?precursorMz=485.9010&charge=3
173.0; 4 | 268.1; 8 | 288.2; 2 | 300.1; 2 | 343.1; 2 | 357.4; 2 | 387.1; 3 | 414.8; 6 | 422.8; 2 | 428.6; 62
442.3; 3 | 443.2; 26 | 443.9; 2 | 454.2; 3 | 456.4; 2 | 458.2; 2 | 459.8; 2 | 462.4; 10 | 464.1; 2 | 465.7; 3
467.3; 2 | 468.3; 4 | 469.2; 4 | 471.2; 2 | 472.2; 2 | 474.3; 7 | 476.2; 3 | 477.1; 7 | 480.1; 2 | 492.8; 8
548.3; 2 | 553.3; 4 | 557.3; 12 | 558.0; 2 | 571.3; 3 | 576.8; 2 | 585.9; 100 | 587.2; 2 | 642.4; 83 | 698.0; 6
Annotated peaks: y11++ at 585.9, y12++ at 642.4, y12+++ at 428.6, y8++ at 443.2, y10++ at 557.3, y13+++ at 462.4, y9++ at 492.8, b3-H2O at 268.1, y7++ at 414.8, b2 at 173.0, b5-H2O at 454.2, b6 at 571.3, b5 at 472.2, b4 at 343.1
Candidates: {"ATIGEVGNDEHASR": 0.99}
PTMs: none
Formula: C58H94N20O24
Explained intensity: 81%
Cleavages seen: 7 of 13
Protein: Large ribosomal subunit protein uL2 (rplB, A0A1E7YR22)
Taxon: Acidithiobacillus caldus
Measured neutral mass: 1454.681 Da
Residues the ladder does not order: N8-R14

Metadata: This one is from Acidithiobacillus caldus. Recorded for this sample: strain: DSM 8584; genome: GCF_000175575.2; setting: axenic continuous culture, 38 °C; medium: Mackintosh basal salt medium with 5 mM potassium tetrathionate, pH 2.0. The peptides come from proteins digested with trypsin. The fragmentation method was CID, and the measurements were made on LTQ Orbitrap Elite. Expect fragment mass errors of up to 0.5 m/z.